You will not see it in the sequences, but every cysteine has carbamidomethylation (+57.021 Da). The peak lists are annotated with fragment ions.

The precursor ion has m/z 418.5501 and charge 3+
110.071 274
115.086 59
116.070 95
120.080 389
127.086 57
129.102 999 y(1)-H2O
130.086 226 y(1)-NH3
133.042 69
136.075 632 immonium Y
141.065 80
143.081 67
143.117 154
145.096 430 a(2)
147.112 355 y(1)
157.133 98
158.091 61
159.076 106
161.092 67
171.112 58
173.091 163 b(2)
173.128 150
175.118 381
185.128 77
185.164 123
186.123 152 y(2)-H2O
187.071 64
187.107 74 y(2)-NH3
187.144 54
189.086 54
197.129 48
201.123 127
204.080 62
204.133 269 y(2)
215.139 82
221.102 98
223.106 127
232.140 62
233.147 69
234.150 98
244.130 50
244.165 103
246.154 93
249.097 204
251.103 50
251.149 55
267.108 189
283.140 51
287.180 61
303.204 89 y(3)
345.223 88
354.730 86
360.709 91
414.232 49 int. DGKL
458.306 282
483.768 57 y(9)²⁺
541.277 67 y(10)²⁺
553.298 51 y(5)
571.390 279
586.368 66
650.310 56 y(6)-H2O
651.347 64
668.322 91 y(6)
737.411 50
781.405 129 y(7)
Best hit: TADGKLDSYVGK, 0.99
Elemental formula: C54H88N14O20; Calculated mass: 1252.6299 Da; Precursor error: -1.2 ppm; Intensity explained: 43%; Backbone bonds with an ion: 8 of 11; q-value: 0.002

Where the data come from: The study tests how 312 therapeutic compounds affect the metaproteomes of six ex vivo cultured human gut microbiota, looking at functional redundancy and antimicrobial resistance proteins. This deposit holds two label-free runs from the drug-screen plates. Conditions of this sample: organism: human gut metagenome; material: feces (ex vivo cultured gut microbiota). The digesting enzyme was trypsin. MS instrument: Orbitrap Exploris 480 | fragmentation: HCD.